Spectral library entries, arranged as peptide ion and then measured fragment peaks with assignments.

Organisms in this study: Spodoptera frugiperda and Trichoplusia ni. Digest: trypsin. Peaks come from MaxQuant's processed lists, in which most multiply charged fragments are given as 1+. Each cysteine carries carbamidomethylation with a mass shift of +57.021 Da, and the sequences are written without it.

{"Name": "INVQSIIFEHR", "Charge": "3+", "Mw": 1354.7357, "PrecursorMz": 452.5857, "Mz": [110.071,120.081,129.102,130.086,136.076,141.102,147.113,173.128,175.119,183.113,183.149,186.123,201.123,211.108,228.134,233.164,237.123,260.197,261.160,268.165,270.108,294.182,312.177,353.254,355.197,381.249,383.192,441.220,468.281,470.334,496.276,527.354,588.288,642.381,701.371,789.450,814.455,901.486,1012.520,1029.544], "i": [76,999,121,64,74,51,123,47,202,74,53,127,49,70,163,585,138,164,80,126,199,109,214,60,161,48,154,87,52,83,96,413,244,458,227,294,57,174,69,67], "ann": ["H immonium","F immonium","","","","","","","y1","","","","","b2-NH3","b2","","","","","","","","y2","","","","","y3","","","","","y4","","y5","","y6","y7","y8-NH3","y8"]}
ID confidence: secure

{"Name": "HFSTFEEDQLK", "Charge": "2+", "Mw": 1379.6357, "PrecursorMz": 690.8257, "Mz": [110.072,120.081,129.102,130.086,136.076,138.066,147.113,157.134,171.076,175.119,183.055,212.119,219.149,244.093,247.145,257.140,260.197,276.167,277.118,285.135,324.146,371.229,388.257,476.247,503.283,604.305,632.328,646.330,717.390,747.376,749.319,846.433,929.424,947.481,948.488,993.395,1096.515,1121.459,1243.585,1318.637], "i": [999,156,144,117,61,59,172,55,74,115,121,79,65,58,56,556,76,118,48,524,81,90,47,82,73,121,46,52,117,115,79,83,123,47,65,57,171,47,92,47], "ann": ["H immonium","F immonium","y1-H2O","y1-NH3","","","y1","","","","","","","int(DQ)","","a2","y2","","int(FE)","b2","","y3-NH3","y3","","y4","","y5","","","","b6","","","","","b8","y9","b9","y10",""]}
ID confidence: secure

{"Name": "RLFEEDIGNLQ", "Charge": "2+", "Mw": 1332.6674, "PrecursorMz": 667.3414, "Mz": [110.072,120.081,129.102,130.050,130.087,136.076,141.102,147.076,147.113,169.097,173.129,175.119,183.113,197.104,201.123,225.099,240.134,252.134,260.161,270.145,326.143,336.130,354.141,467.227,546.305,608.285,675.351,737.370,754.394,790.373,868.434,903.457,960.478,963.504,981.519,1046.525,1057.494,1074.521,1118.578,1159.612], "i": [999,310,276,528,111,111,175,787,174,215,108,359,111,122,107,138,132,136,250,201,243,193,503,101,118,360,159,106,124,950,639,133,228,239,581,187,98,687,159,347], "ann": ["","F immonium","","y1-NH3","","","","y1","","","","","","","","","","","y2","","","","","","b4","","b5","","","b6","","b7","b8","","","a9","b9-NH3","b9","",""]}
ID confidence: secure

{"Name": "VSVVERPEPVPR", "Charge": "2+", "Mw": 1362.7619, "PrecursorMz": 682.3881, "Mz": [110.072,115.087,129.103,136.076,140.082,147.113,159.113,171.149,175.119,183.055,187.108,212.139,248.161,255.145,262.141,268.167,272.172,280.111,286.176,295.130,306.145,307.148,323.123,341.220,468.294,670.388,694.389,802.406,833.463,850.490,868.488,889.440,896.484,962.504,1061.575,1064.614,1092.606,1207.672,1345.761,1363.769], "i": [19,10,21,36,12,24,16,18,48,33,28,11,11,74,21,38,40,41,19,11,12,22,11,30,122,25,76,18,17,63,22,11,79,31,27,47,50,15,48,999], "ann": ["","","","","","","a2","","y1","","b2","","","y2-NH3","","b3-H2O","y2","","b3","","","","","","y4","b6","y6","","y7-NH3","y7","a8","","b8","y8-NH3","y9-NH3","a10","b10","","","precursor"]}
ID confidence: secure

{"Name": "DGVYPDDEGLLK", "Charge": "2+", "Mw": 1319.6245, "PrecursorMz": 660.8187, "Mz": [110.072,120.081,129.102,130.086,136.076,140.071,147.113,168.066,173.056,175.119,185.092,201.123,203.103,213.087,229.118,231.097,244.093,244.129,258.144,260.197,272.124,275.171,328.114,344.145,388.255,430.302,457.158,457.229,503.284,514.178,559.345,599.268,618.309,627.262,674.372,712.354,732.396,789.399,886.452,1049.515], "i": [118,81,202,142,738,133,235,89,228,81,105,86,455,84,83,218,150,321,164,108,689,105,196,209,105,137,114,79,122,78,116,220,165,174,136,94,147,105,999,207], "ann": ["","","y1-H2O","y1-NH3","Y immonium","","y1","","b2","","int(PD-CO)","","","int(PD)","","","","a3","","y2","b3","","int(PDD)","","","y4","int(PDDE)","","","int(PDDEG)","y5","","","int(PDDEGL)","y6","","","y7","y8","y9"]}
ID confidence: secure